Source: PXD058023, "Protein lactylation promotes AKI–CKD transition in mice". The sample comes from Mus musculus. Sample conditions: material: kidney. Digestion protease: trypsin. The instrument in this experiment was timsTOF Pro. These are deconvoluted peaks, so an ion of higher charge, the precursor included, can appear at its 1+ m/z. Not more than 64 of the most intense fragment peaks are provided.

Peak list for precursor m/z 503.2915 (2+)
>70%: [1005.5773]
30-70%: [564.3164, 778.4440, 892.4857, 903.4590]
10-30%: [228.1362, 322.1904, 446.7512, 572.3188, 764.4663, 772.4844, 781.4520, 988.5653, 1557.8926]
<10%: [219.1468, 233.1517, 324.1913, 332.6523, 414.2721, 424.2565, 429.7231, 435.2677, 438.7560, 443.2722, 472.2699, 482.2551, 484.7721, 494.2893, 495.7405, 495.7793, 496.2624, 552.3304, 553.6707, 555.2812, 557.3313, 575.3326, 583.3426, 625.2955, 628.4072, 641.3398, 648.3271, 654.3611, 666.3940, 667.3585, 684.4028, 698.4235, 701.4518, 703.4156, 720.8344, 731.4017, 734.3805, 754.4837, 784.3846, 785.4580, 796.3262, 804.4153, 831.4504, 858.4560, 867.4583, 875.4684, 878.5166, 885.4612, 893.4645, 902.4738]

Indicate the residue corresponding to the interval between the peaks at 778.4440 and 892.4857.
The gap amounts to 114.0417; the matching residue is asparagine (N) at residue mass 114.0429.

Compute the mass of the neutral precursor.
Result 1004.568 Da; calc: (m/z − 1.00728) × 2.

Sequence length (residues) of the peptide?
The peptide is 7 residues long.

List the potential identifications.
1. LNK(+86.04)ELFR, probability 90%

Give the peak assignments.
322.19: y2 +FR | 435.27: y3 +L | 564.32: y4 +E | 778.44: y5 +K(+86.04) | 892.49: y6 +N | 446.75: y6++ | 228.14: b2 +LN | 684.40: b5 +K(+86.04)EL | 831.45: b6 +F | 875.47: y6-NH3 | 424.26: b3-H2O | 666.39: b5-H2O | 667.36: b5-NH3 | 414.27: a3 | 494.29: precursor-H2O++ | 1005.58: precursor

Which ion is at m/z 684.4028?
The signal at m/z 684.4028 is annotated b5: the first 5 residues (LNKEL), charge 1+.

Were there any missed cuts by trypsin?
None were missed.